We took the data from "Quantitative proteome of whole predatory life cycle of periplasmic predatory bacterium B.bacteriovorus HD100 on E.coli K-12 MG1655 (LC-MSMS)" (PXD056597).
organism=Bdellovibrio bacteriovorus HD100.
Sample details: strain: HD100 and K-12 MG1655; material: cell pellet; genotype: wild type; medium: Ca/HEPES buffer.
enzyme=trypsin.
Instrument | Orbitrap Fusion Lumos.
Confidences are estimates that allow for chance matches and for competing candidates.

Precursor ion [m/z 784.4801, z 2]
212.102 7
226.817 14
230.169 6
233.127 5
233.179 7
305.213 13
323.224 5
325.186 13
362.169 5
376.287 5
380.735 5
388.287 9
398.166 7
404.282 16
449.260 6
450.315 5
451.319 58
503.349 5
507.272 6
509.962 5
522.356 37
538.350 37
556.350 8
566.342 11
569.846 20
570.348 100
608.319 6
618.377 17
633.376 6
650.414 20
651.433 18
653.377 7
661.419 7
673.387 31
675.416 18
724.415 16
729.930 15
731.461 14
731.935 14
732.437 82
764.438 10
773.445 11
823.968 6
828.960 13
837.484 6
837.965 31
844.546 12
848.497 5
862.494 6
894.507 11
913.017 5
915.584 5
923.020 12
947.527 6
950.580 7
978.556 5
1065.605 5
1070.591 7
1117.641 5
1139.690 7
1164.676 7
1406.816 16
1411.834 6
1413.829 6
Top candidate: (tmtpro)-VVDLIASDK(tmtpro)
Certainty: almost certain, 99%
PTMs: a TMTpro tag on the N-terminus and a TMTpro tag on K9
Theoretical neutral mass: 1566.9478 Da
Matched intensity: 23%
Cleavages seen: 8 of 8
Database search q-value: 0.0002
From protein: Nod factor export ATP-binding protein I (nodI, Q6MRE9)
Position in protein: 277-285
Precursor neutral mass: 1566.946 Da
Fragment ions:
ion	m/z
whole tag	305.213
a1	376.287
b1	404.282
y1	451.319
b2	503.349
y2	566.342
b3	618.377
y3	653.377
y4	724.415
b4	731.461
b5	844.546
b6	915.584
y6	950.580
y7	1065.605
b8	1117.641
y8	1164.676